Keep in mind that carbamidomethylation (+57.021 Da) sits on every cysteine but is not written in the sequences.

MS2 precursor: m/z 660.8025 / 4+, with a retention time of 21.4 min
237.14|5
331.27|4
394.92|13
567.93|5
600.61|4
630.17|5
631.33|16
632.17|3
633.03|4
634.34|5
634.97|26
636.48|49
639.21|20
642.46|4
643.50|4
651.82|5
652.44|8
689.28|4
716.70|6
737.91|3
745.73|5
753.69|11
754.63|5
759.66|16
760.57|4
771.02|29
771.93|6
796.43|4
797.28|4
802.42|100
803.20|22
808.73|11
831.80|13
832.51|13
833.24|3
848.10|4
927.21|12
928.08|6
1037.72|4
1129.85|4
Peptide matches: {"VHK(+14.02)E(+14.02)CCHGDLLECADDRADLAK": "very low", "VHKE(+14.02)CCHGD(+14.02)LLECADDRADLAK": "very low", "VHKE(+14.02)CCHGDLLE(+14.02)CADDRADLAK": "very low", "VHK(+14.02)ECCHGD(+14.02)LLECADDRADLAK": "very low"}
Neutral mass: 2639.181 Da
Ion assignments (best match):
237.14	b(2)
331.27	y(3)
394.92	y(7)++
753.69	b(12)++
771.02	b(19)+++
808.73	b(20)+++
831.80	y(15)++
832.51	b(21)+++
927.21	b(15)++

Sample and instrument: The sample material stems from Staphylococcus aureus. Recorded for this sample: genotype: srtA deletion; treatment: albumin bait; extract: albumin pull-down. Protease used: trypsin. Instrument: LTQ Orbitrap Elite, CID. Fragments were measured at unit resolution, so match them within 0.5 m/z.